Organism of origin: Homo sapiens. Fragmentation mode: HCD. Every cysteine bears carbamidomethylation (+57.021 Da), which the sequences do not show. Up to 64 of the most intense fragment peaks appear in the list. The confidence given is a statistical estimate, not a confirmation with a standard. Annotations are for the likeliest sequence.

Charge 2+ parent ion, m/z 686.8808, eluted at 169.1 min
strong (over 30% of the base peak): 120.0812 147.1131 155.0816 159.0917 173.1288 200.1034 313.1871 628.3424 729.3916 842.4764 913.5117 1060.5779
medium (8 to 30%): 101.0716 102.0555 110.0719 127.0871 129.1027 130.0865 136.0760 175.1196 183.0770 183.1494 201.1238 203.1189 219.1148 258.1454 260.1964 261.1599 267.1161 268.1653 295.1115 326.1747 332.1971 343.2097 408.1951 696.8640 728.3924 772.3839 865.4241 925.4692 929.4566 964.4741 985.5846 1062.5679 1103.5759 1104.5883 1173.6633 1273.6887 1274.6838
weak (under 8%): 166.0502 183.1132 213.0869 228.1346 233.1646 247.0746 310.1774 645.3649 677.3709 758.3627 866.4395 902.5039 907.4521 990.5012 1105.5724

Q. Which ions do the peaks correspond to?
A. 175.1196 y1; 343.2097 y3; 628.3424 y6; 729.3916 y7; 842.4764 y8; 913.5117 y9; 1060.5779 y10; 1173.6633 y11; 200.1034 b2; 313.1871 b3; 183.0770 b2-17; 728.3924 b7-17; 219.1148 FA internal; 233.1646 LF-28 internal; 258.1454 TGV internal; 261.1599 LF internal; 332.1971 LFA internal; 101.0716 immonium Q; 120.0812 immonium F

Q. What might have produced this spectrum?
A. AQLFALTGVQ[Deamidated]PAR
Confidence: 0.99